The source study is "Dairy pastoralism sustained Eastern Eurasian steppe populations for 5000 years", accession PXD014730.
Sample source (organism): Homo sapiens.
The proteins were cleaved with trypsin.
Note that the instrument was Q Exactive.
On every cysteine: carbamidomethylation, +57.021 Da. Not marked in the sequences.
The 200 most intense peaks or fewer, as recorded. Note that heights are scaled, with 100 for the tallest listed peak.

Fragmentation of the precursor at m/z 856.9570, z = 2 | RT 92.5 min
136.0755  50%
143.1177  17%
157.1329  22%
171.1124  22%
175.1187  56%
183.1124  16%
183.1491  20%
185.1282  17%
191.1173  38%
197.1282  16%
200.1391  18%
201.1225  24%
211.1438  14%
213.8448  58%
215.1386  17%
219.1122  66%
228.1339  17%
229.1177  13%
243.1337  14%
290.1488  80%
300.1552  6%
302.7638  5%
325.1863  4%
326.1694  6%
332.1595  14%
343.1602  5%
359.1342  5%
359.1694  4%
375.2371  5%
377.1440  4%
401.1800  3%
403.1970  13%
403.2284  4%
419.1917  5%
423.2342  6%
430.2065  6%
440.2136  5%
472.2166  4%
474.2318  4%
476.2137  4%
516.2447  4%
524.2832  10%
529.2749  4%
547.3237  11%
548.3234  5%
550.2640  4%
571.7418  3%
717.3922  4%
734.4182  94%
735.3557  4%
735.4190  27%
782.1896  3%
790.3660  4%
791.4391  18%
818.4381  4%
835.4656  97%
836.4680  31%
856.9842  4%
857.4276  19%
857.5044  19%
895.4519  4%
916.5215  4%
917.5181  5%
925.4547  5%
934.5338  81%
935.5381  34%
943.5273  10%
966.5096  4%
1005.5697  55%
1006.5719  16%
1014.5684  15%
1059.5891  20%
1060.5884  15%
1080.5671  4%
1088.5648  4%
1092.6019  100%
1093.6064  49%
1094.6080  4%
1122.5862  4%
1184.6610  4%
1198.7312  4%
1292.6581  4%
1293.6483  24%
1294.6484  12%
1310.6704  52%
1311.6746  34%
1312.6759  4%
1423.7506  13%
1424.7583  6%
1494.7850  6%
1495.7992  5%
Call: AFALW[+31.9898]SAVTPLTFTR (confidence 90%)
Mods: dioxidation on W5
Calculated mass: 1711.8934 Da
Precursor error: +3.6 ppm
Share of listed intensity explained: 75%
Backbone bonds with an ion: 11 of 14
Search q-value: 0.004
Protein: Matrix metalloproteinase-9 (MMP9, P14780)
Neutral mass: 1711.899 Da
Marked peaks: 1092.6019 is y10, 835.4656 is y7, 734.4182 is y6, 934.5338 is y8, 290.1488 is b3, 219.1122 is b2, 175.1187 is y1, 1005.5697 is y9, 1310.6704 is y11, 1093.6064 is y10 isotope, 191.1173 is a2, 935.5381 is y8 isotope, 1311.6746 is y11 isotope, 836.4680 is y7 isotope, 735.4190 is y6 isotope, 1293.6483 is y11-NH3, 201.1225 is int VT, 157.1329 is int AL-CO, 171.1124 is int AV, 183.1491 is int PL-CO, 143.1177 is int AV-CO, 215.1386 is int LT, 185.1282 is int AL, 1006.5719 is y9 isotope, 197.1282 is int LT-H2O, 183.1124 is int VT-H2O, 332.1595 is int LW[+31.9898], 211.1438 is int PL, 403.1970 is int ALW[+31.9898], 1423.7506 is y12, 1294.6484 is y11-NH3 isotope, 524.2832 is y4, 423.2342 is y3, 1424.7583 is y12 isotope, 1494.7850 is y13, 1495.7992 is y13 isotope, 359.1342 is int W[+31.9898]SA-H2O, 419.1917 is int LW[+31.9898]S, 375.2371 is a4, 377.1440 is int W[+31.9898]SA, 916.5215 is y8-H2O, 1312.6759 is y11 2nd isotope, 1094.6080 is y10 2nd isotope, 476.2137 is int W[+31.9898]SAV, 1292.6581 is y11-H2O, 403.2284 is b4, 818.4381 is y7-NH3, 717.3922 is y6-NH3, 550.2640 is int FALW[+31.9898], 401.1800 is int LW[+31.9898]S-H2O